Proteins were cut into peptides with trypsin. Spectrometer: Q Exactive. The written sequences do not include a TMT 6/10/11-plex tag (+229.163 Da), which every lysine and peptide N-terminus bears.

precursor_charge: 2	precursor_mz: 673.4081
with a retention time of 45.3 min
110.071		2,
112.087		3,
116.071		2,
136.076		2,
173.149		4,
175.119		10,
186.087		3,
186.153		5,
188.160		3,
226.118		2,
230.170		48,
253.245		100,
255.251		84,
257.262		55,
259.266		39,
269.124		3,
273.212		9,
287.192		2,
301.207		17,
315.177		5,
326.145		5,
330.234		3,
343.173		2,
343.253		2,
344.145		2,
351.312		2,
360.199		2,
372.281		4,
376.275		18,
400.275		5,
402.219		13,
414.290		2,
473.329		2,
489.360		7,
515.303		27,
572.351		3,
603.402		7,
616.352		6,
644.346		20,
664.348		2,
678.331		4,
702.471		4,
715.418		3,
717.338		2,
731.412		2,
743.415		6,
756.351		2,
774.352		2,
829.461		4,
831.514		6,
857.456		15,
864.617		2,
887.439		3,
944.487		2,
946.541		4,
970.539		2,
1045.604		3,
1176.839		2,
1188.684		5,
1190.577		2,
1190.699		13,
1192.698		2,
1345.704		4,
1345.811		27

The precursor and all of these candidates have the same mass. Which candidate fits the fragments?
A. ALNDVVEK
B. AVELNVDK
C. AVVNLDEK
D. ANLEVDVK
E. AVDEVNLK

E
Matches among the b and y ions: 5 for A, 6 for B, 6 for C, 4 for D and 14 for E.

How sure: 99%
Ion assignments:
cleaved tag	230.17
a1	273.21
b1	301.21
int(VDE)	344.15
a2	372.28
y1	376.28
b2	400.28
y2	489.36
b3	515.30
y3	603.40
a4	616.35
b4	644.35
y4	702.47
a5	715.42
b5	743.42
a6	829.46
y5	831.51
b6	857.46
y6	946.54
b7	970.54
y7	1045.60
precursor	1345.81